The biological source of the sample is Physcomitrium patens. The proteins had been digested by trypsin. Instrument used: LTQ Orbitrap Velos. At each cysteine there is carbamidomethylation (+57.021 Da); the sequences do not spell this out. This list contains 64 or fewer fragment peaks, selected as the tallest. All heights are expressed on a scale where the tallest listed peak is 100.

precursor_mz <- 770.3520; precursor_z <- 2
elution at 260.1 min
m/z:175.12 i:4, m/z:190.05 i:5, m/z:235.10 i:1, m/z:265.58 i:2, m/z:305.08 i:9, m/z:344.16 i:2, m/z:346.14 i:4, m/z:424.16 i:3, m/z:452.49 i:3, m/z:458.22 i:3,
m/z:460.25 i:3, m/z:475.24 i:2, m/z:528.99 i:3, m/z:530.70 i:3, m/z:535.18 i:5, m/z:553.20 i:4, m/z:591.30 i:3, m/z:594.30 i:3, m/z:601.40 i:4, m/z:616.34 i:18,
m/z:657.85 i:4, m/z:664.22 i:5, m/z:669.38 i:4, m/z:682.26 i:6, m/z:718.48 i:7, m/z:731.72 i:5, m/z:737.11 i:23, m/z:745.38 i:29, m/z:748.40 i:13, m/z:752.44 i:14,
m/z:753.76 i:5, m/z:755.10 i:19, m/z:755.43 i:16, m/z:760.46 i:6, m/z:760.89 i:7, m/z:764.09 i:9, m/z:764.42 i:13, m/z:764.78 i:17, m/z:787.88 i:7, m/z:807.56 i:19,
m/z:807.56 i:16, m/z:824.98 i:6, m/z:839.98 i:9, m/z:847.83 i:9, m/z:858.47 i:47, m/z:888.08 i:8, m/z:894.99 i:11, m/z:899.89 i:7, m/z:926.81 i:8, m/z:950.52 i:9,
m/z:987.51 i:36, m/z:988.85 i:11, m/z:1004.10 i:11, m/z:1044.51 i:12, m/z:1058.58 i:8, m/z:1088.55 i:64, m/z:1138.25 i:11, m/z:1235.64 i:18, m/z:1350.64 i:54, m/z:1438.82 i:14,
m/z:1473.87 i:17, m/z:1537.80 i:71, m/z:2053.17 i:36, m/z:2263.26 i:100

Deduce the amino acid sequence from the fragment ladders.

The precursor, m/z 770.3520 with charge state 2+, has neutral mass 1538.689 Da.

Reading from the C-terminal end, the y series starts at water plus a proton (19.018):
y1 175.12: +156.10 = R
y(n) 460.25: +285.13 = a mass that would fit E + R, or V + W
y(n) 616.34: +156.09 = a mass that would fit R, or G + V
y(n) 745.38: +129.04 = E
y(n) 858.47: +113.09 = L/I
y(n) 987.51: +129.04 = E
y(n) 1088.55: +101.04 = T
y(n) 1350.64: +262.09 = a mass that would fit D + F, or M + M
Intact peptide (MH+) less the final y ion: 189.06 = M(+15.99) with the terminal +42.01

b series, read from the N-terminus, starting from a proton (1.007):
b1 190.05: +189.04 = M(+15.99) with the terminal +42.01
b2 305.08: +115.03 = D
b4 553.20: +248.12 = a mass that would fit F + T

Joining the ladders at b 305.08 and y 1088.55: 147.07 = F

Sequence with mass gaps: [Acetyl]-M[Oxidation]DFTELE[156.09 Da][285.13 Da]R. L is written for L/I.

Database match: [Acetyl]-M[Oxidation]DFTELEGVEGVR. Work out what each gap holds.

GV accounts for the 156.09 gap (calc. 156.090).
EGV accounts for the 285.13 gap (calc. 285.132).
Peptide mass: 1538.692 Da (calculated).

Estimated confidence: 99%
Peak assignments: 175.12 = y1 | 460.25 = y4 | 616.34 = y6 | 745.38 = y7 | 858.47 = y8 | 987.51 = y9 | 1088.55 = y10 | 1235.64 = y11 | 1350.64 = y12 | 190.05 = b1 | 305.08 = b2 | 553.20 = b4 | 535.18 = b4-H2O | 664.22 = b5-H2O | 424.16 = a3